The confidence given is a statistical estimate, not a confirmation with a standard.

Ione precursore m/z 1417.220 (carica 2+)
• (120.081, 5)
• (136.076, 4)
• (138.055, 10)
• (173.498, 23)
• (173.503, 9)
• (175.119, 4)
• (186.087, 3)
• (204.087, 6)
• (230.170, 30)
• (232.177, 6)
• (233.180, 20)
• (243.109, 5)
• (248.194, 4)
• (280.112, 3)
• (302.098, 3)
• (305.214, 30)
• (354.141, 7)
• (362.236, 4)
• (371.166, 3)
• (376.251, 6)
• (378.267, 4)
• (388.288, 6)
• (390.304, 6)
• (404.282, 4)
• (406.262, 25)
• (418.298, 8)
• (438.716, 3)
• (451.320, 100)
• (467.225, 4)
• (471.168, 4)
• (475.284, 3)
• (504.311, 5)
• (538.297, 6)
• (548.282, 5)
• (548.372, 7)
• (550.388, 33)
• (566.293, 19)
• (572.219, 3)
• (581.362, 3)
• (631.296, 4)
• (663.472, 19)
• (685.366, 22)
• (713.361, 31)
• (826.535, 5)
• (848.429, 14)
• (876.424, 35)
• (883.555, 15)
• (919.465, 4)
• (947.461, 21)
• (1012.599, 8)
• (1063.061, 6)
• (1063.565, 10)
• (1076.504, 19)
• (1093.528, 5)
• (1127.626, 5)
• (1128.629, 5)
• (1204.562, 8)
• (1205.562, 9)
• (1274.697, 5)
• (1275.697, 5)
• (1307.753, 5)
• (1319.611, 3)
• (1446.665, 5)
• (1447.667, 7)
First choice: [+304.2071]-TC[+57.0215]FYAEQGGQIFDEGYLVK[+304.2071] (0.99)
Elemental formula: C117[13C]14H195N25[15N]4O38S | Calculated mass: 2832.4290 Da | Matched intensity: 69% | Backbone bonds with an ion: 16 of 18 | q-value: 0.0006 | Taxon: Rattus norvegicus | Measured neutral mass: 2832.425 Da
What each peak is: 120.081 -> immonium F; 136.076 -> immonium Y; 186.087 -> internal QG; 243.109 -> internal QGG; 302.098 -> internal DEG; 305.214 -> intact tag; 371.166 -> internal QGGQ; 378.267 -> a1; 406.262 -> b1; 451.320 -> y1; 471.168 -> internal C[+57.0215]FY; 538.297 -> a2; 548.282 -> b2-H2O; 550.388 -> y2; 566.293 -> b2; 663.472 -> y3; 685.366 -> a3; 713.361 -> b3; 826.535 -> y4; 848.429 -> a4; 876.424 -> b4; 883.555 -> y5; 919.465 -> a5; 947.461 -> b5; 1012.599 -> y6; 1076.504 -> b6; 1127.626 -> y7; 1128.629 -> y7 isotope; 1204.562 -> b7; 1205.562 -> b7 isotope; 1274.697 -> y8; 1275.697 -> y8 isotope; 1446.665 -> b10; 1447.667 -> b10 isotope

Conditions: Taxonomy: Rattus norvegicus. Conditions of this sample: material: whole brain. Digestion: trypsin. Measured on Orbitrap Fusion (HCD).